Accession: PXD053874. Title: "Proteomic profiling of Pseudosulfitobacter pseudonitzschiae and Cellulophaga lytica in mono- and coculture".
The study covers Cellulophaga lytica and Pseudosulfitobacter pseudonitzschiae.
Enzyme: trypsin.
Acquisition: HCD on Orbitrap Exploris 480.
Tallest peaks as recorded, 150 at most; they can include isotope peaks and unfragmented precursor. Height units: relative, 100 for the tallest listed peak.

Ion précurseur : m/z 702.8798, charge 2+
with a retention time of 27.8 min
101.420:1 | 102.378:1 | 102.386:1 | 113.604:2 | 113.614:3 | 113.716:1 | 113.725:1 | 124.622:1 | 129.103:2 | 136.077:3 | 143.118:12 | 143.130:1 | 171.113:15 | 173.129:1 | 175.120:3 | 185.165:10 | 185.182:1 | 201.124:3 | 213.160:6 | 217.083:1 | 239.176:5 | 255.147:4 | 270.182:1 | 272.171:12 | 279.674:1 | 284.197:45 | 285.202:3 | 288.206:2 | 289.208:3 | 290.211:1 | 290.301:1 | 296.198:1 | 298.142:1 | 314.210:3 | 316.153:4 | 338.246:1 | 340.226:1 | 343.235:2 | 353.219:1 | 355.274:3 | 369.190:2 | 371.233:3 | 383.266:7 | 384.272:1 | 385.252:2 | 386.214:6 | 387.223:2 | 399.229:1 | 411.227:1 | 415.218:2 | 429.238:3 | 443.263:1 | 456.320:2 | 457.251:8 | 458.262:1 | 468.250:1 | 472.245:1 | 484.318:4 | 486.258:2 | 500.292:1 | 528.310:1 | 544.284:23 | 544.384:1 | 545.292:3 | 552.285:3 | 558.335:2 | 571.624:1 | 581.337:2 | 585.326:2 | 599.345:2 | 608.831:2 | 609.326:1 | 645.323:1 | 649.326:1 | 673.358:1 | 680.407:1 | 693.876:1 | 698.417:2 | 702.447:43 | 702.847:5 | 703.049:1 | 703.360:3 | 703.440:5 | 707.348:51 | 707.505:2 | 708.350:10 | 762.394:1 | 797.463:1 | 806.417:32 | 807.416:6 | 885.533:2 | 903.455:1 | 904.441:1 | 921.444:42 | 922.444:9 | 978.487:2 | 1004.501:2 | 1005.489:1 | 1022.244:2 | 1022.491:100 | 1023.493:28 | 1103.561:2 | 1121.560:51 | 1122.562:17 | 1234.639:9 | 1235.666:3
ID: GIIVTDVYSANPR (99%)
Calculated monoisotopic mass: 1403.7409 Da; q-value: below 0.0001
Labelled peaks:
| m/z | ion |
|---|---|
| 136.08 | imm(Y) |
| 143.12 | a2 |
| 171.11 | b2 |
| 173.13 | int(VT-CO) |
| 175.12 | y1 |
| 185.17 | int(IV-CO) |
| 201.12 | int(VT) |
| 213.16 | int(IV) |
| 217.08 | int(TD) |
| 255.15 | y2-NH3 |
| 272.17 | y2 |
| 284.20 | b3 |
| 285.20 | b3 13C |
| 296.20 | int(IVT-H2O) |
| 298.14 | int(VTD-H2O) |
| 314.21 | int(IVT) |
| 316.15 | int(VTD) |
| 355.27 | a4 |
| 369.19 | y3-NH3 |
| 383.27 | b4 |
| 384.27 | b4 13C |
| 386.21 | y3 |
| 415.22 | int(VTDV) |
| 429.24 | int(IVTD) |
| 456.32 | a5 |
| 457.25 | y4 |
| 484.32 | b5 |
| 544.28 | y5 |
| 545.29 | y5 13C |
| 599.35 | b6 |
| 693.88 | precursor-H2O++ |
| 707.35 | y6 |
| 708.35 | y6 13C |
| 806.42 | y7 |
| 807.42 | y7 13C |
| 921.44 | y8 |
| 922.44 | y8 13C |
| 1022.49 | y9 |
| 1023.49 | y9 13C |
| 1121.56 | y10 |
| 1122.56 | y10 13C |
| 1234.64 | y11 |